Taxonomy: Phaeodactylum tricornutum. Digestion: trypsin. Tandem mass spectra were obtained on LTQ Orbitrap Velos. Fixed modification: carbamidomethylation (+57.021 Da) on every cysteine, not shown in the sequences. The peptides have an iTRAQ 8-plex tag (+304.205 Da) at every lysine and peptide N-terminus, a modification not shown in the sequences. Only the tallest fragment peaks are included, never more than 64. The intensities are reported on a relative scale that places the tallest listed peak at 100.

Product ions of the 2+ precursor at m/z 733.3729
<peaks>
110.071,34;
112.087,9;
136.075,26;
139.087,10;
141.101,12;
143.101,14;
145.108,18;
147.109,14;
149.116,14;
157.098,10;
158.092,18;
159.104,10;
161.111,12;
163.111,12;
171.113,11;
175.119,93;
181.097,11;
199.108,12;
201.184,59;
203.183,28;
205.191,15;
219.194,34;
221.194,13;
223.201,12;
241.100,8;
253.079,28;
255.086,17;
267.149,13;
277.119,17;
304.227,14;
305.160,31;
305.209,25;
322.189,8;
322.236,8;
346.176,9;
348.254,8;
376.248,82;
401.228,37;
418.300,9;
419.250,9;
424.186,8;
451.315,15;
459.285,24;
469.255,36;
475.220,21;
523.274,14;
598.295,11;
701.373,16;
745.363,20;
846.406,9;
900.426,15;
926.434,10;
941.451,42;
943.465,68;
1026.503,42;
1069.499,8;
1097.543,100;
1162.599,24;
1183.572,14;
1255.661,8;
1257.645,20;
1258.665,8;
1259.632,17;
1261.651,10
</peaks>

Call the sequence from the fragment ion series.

Neutral mass 1464.731 Da (precursor m/z 733.3729, 2+).

For the y series, read from the C-terminus and start from water plus a proton (19.018):
y1 175.119: +156.101 = R
y2 322.189: +147.070 = F
y3 469.255: +147.066 = F
y4 598.295: +129.040 = perhaps E
y5 745.363: +147.068 = F
y6 846.406: +101.043 = T
y7 943.465: +97.059 = P
Subtract the last y ion from the whole peptide (MH+): 522.27 = a gap that fits A + M(+15.99), or M + S, after taking off the terminal +304.21 (order open)

Combined: <gap 522.27>PTF<gap 129.040>FFR. These steps give only the mass of each gap.

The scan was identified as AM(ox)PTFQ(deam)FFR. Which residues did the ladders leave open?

(itraq8)-AM(ox) accounts for the 522.27 gap (calc. 522.278).
Q(deam) accounts for the 129.040 gap (calc. 129.043).
Total: 1464.738 Da calculated, 1464.731 Da from the precursor.

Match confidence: 0.99
What each peak is: [(175.119, "y1"), (322.189, "y2"), (469.255, "y3"), (598.295, "y4"), (745.363, "y5"), (846.406, "y6"), (943.465, "y7"), (376.248, "b1"), (158.092, "y1-NH3"), (305.160, "y2-NH3"), (926.434, "y7-NH3"), (1026.503, "y8-CH4SO"), (459.285, "b2-CH4SO"), (348.254, "a1"), (701.373, "precursor-CH4SO++"), (346.176, "int(PTF)"), (424.186, "int(FQ(deam)F)"), (475.220, "int(PTFQ(deam))"), (112.087, "R-NH3 immonium"), (305.209, "whole tag")]